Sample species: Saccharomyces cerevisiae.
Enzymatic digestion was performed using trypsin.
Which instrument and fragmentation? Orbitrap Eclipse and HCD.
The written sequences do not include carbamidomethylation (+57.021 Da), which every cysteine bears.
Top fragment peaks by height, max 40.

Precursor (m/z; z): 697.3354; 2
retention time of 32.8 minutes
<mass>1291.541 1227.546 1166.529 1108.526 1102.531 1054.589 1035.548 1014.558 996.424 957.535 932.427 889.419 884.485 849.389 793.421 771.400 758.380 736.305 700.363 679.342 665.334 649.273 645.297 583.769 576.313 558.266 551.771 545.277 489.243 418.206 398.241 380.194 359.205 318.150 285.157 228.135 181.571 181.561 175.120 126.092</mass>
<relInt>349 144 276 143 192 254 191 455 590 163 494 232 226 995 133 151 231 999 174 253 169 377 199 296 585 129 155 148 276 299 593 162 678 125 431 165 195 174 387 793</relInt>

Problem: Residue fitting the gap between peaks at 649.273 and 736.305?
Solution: For a gap of 87.032, the match is serine (S), with residue mass 87.032.

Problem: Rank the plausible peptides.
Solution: INK(ac)M(ox)LSCAGADR [0.99]

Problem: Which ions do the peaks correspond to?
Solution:
126.092	immonium K(ac)-NH3
175.120	y1
228.135	b2
285.157	internal NK(ac)
318.150	internal K(ac)M(ox)
398.241	b3
418.206	y4
489.243	y5
545.277	b4
551.771	y10-CH4SO++
583.769	y10++
649.273	y6
665.334	precursor-CH4SO++
736.305	y7
849.389	y8
932.427	y9-CH4SO
996.424	y9
1102.531	y10-CH4SO
1166.529	y10

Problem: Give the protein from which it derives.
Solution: Large ribosomal subunit protein uL16 (RPL10, P41805), residues 99 to 110.

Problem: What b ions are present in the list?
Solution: b2, b3 and b4.

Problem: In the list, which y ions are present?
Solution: y1, y4, y5, y6, y7, y8, y9 and y10.